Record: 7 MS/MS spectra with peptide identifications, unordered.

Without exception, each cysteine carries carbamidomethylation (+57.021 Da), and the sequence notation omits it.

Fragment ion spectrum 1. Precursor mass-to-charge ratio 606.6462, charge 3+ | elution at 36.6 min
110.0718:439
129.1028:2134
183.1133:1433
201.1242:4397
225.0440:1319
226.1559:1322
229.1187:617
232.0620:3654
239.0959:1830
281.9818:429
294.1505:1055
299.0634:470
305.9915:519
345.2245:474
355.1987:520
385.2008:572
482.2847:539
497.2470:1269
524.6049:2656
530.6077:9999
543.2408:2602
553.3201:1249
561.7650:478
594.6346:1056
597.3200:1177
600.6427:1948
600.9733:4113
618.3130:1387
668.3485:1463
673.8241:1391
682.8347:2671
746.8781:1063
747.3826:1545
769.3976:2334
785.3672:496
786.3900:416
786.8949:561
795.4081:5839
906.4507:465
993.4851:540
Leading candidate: Q(+0.98)VPKELESHTDAHLGR
Probability: 99%
Calculated monoisotopic mass: 1816.9068 Da | Explained intensity: 69%
Marked peaks: y3 345.2245, y4 482.2847, y5 553.3201, y6 668.3485, y7 769.3976, y7^2+ 385.2008, y8 906.4507, y9 993.4851, y9^2+ 497.2470, y10^2+ 561.7650, y11^2+ 618.3130, y12^2+ 682.8347, y13^2+ 746.8781, y14^2+ 795.4081, y14^3+ 530.6077, b2 229.1187, y12-H2O^2+ 673.8241, y14-NH3^2+ 786.8949, a2 201.1242, parent-H2O^3+ 600.6427, parent-NH3^3+ 600.9733, int(PK) 226.1559, int(PKE) 355.1987, Imm-H 110.0718, y13^2+ 13C 747.3826

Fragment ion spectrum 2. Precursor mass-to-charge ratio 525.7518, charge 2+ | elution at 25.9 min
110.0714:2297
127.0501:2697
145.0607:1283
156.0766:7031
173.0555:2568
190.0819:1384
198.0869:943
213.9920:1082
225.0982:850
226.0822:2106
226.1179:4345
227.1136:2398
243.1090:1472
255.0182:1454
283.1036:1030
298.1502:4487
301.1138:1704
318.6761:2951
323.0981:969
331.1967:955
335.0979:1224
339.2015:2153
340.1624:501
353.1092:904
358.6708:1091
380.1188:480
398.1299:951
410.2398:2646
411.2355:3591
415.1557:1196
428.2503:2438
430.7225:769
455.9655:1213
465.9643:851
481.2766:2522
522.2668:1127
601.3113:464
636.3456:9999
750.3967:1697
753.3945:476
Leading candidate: GDQNPQIAAH
Probability: 99%
Calculated monoisotopic mass: 1049.4890 Da | Explained intensity: 70%
Marked peaks: y1 156.0766, y2 227.1136, y3 298.1502, y4 411.2355, y6 636.3456, y6^2+ 318.6761, b2 173.0555, b3 301.1138, b4 415.1557, y5-NH3 522.2668, b3-H2O 283.1036, b4-NH3 398.1299, a2 145.0607, int(PQ) 226.1179, int(QN) 243.1090, int(PQI) 339.2015, int(QNP) 340.1624, int(PQIA) 410.2398, int(PQIAA) 481.2766, Imm-H 110.0714

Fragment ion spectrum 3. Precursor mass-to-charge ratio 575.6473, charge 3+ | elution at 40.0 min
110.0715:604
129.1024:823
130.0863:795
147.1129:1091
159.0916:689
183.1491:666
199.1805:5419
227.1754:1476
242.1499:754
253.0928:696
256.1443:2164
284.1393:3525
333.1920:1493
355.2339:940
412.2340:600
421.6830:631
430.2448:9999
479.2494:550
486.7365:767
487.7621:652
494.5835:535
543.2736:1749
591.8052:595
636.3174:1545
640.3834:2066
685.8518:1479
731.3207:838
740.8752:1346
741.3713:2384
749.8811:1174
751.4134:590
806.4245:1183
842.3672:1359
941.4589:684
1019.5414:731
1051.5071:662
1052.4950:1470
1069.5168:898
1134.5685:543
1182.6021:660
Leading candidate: LLQVHDHNQPIPWK
Probability: 99%
Calculated monoisotopic mass: 1723.9158 Da | Explained intensity: 84%
Marked peaks: y1 147.1129, y2 333.1920, y3 430.2448, y5 640.3834, y8 1019.5414, y9 1134.5685, y10^2+ 636.3174, y11^2+ 685.8518, y12^2+ 749.8811, y13^2+ 806.4245, b2 227.1754, b3 355.2339, b8^2+ 479.2494, b9^2+ 543.2736, b10 1182.6021, b10^2+ 591.8052, y1-H2O 129.1024, y1-NH3 130.0863, y3-H2O 412.2340, y6-NH3 751.4134, y12-H2O^2+ 740.8752, y12-NH3^2+ 741.3713, a2 199.1805, int(LQ) 242.1499, int(HD) 253.0928, int(PW-CO) 256.1443, int(PW) 284.1393, Imm-H 110.0715, Imm-W 159.0916

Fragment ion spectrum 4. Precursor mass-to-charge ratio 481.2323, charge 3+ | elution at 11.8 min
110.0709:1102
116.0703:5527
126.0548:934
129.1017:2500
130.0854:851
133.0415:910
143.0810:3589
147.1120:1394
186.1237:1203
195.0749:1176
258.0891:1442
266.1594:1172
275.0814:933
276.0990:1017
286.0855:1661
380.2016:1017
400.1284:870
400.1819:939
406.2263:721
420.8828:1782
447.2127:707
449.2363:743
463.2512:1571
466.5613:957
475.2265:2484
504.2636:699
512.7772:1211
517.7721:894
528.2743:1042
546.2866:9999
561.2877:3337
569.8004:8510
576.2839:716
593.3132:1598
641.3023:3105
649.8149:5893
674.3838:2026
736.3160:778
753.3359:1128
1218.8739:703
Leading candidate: (+42.01)-TCNVNHKPSNTK
Probability: 99%
Calculated monoisotopic mass: 1440.6780 Da | Explained intensity: 78%
Marked peaks: y1 147.1120, y4 449.2363, y5 546.2866, y6 674.3838, y7^2+ 406.2263, y8^2+ 463.2512, y9^2+ 512.7772, y10^2+ 569.8004, y10^3+ 380.2016, y11^2+ 649.8149, y1-H2O 129.1017, y1-NH3 130.0854, y5-H2O 528.2743, y9-NH3^2+ 504.2636, y10-NH3^2+ 561.2877, y11-NH3^2+ 641.3023, b2-H2O 286.0855, b3-H2O 400.1284, a1 116.0703, a2 276.0990, parent-H2O^3+ 475.2265, int(HK) 266.1594, int(CN) 275.0814, int(PSNT) 400.1819, Imm-H 110.0709, Imm-C(cam) 133.0415

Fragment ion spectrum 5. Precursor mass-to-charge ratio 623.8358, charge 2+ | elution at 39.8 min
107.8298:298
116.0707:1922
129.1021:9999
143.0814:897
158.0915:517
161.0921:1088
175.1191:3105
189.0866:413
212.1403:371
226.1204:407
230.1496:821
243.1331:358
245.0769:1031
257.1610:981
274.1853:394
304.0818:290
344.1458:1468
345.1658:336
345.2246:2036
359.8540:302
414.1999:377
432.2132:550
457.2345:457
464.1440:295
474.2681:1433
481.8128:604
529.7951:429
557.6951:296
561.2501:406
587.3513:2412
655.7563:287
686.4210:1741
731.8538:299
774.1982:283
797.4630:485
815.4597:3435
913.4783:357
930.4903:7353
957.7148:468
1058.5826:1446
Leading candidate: STKDEVIEAVR
Probability: 99%
Calculated monoisotopic mass: 1245.6565 Da | Explained intensity: 65%
Marked peaks: y1 175.1191, y2 274.1853, y3 345.2246, y4 474.2681, y5 587.3513, y6 686.4210, y7 815.4597, y8 930.4903, y9 1058.5826, y9^2+ 529.7951, b2 189.0866, b4 432.2132, b5 561.2501, y1-NH3 158.0915, y2-NH3 257.1610, y4-NH3 457.2345, b4-H2O 414.1999, a2 161.0921, int(TK-H2O) 212.1403, int(TK) 230.1496, int(IE) 243.1331, int(DE) 245.0769, int(DEV) 344.1458

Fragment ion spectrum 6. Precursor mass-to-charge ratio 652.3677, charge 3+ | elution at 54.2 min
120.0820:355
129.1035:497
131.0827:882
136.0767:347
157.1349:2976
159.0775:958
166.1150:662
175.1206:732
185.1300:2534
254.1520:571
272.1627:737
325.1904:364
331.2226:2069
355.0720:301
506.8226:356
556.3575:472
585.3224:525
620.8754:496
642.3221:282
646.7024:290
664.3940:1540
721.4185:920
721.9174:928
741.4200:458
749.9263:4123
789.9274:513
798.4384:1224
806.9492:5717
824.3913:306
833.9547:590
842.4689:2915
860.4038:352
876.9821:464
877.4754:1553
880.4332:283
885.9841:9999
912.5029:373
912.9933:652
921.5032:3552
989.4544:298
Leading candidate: LASANGNSEVVKLLLDRR
Probability: 90%
Calculated monoisotopic mass: 1954.0960 Da | Explained intensity: 89%
Marked peaks: y1 175.1206, y2 331.2226, y2^2+ 166.1150, y8^2+ 506.8226, y9^2+ 556.3575, y10^2+ 620.8754, y11^2+ 664.3940, y12^2+ 721.4185, y13^2+ 749.9263, y14^2+ 806.9492, y15^2+ 842.4689, y16^2+ 885.9841, y17^2+ 921.5032, b2 185.1300, b3 272.1627, y13-NH3^2+ 741.4200, y14-NH3^2+ 798.4384, y15-NH3^2+ 833.9547, y16-H2O^2+ 876.9821, y16-NH3^2+ 877.4754, y17-H2O^2+ 912.5029, y17-NH3^2+ 912.9933, b3-H2O 254.1520, b4-H2O 325.1904, a2 157.1349, parent-NH3^3+ 646.7024, y12^2+ 13C 721.9174

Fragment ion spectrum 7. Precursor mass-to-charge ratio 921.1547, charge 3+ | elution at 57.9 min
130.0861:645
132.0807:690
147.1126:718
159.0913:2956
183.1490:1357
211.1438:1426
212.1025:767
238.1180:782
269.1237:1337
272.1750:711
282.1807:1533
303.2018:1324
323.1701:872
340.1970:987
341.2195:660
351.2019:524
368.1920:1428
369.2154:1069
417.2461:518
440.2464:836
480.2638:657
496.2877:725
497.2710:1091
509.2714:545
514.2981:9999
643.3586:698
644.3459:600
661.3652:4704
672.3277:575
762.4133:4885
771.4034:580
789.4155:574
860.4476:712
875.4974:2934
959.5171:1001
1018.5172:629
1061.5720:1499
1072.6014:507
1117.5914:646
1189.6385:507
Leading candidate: ASPLASYVTGAVLVADGGAWLTFPNGVK
Probability: 99%
Calculated monoisotopic mass: 2760.4487 Da | Explained intensity: 86%
Marked peaks: y1 147.1126, y3 303.2018, y4 417.2461, y5 514.2981, y6 661.3652, y7 762.4133, y8 875.4974, y9 1061.5720, y11 1189.6385, b4 369.2154, b5 440.2464, b8 789.4155, b11 1018.5172, b12 1117.5914, y1-NH3 130.0861, y5-NH3 497.2710, y6-NH3 644.3459, b3-H2O 238.1180, b4-H2O 351.2019, b6-H2O 509.2714, b7-H2O 672.3277, b8-H2O 771.4034, a4 341.2195, int(PL-CO) 183.1490, int(PL) 211.1438, int(PN) 212.1025, int(PNG) 269.1237, int(PLA) 282.1807, int(PNGV) 368.1920, Imm-W 159.0913

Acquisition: The analysed material came from Homo sapiens. The peptide ions were fragmented by HCD.